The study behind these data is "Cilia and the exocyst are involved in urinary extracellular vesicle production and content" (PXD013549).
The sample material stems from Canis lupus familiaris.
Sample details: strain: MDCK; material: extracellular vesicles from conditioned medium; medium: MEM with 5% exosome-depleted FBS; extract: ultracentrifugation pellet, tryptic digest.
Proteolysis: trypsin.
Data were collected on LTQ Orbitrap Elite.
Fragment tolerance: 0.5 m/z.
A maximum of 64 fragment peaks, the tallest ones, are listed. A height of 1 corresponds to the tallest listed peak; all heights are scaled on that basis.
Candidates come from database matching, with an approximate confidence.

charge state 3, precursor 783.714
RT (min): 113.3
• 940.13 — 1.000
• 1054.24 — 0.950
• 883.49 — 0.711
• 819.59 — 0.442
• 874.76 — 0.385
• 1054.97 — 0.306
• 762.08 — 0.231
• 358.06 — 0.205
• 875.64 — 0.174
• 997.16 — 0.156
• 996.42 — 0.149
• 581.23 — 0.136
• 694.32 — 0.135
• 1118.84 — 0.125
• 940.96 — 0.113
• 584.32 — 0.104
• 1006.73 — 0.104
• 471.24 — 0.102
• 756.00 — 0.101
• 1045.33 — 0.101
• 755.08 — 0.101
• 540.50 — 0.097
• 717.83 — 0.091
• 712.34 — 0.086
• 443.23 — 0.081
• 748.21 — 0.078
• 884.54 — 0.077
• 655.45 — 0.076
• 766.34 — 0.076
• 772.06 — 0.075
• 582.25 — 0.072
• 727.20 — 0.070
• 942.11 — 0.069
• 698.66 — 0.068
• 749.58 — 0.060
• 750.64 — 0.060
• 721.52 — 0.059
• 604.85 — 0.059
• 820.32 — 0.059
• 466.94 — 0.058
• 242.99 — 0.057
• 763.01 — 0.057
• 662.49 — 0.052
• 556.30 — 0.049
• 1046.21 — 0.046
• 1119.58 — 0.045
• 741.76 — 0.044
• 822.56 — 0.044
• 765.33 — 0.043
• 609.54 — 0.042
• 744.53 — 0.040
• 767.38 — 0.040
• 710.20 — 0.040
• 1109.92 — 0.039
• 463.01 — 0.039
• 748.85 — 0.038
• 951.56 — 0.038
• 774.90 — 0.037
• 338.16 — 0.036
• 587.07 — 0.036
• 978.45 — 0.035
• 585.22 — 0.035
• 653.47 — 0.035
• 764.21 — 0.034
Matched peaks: 338.16 (y2) | 581.23 (y4) | 694.32 (y5) | 951.56 (y7) | 604.85 (y9²⁺) | 662.49 (y10²⁺) | 762.08 (y12²⁺) | 819.59 (y13²⁺) | 883.49 (y14²⁺) | 940.13 (y15²⁺) | 996.42 (y16²⁺) | 1054.24 (y17²⁺) | 1118.84 (y18²⁺) | 358.06 (b3) | 471.24 (b4) | 584.32 (b5) | 712.34 (b6) | 1006.73 (b17²⁺) | 443.23 (a4) | 556.30 (a5) | 717.83 (y11-NH3²⁺ or y11-H2O²⁺) | 585.22 (b5 13C)
Candidates:
1) LEDLLQDAQDEKEQLNEYR (99%)
Mods: none | Share of listed intensity explained: 60% | Cleavages seen: 13 of 18 | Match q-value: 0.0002 | Protein: Plectin (PLEC, A0A8I3N0L9) | Taxon: Canis lupus | Measured neutral mass: 2348.120 Da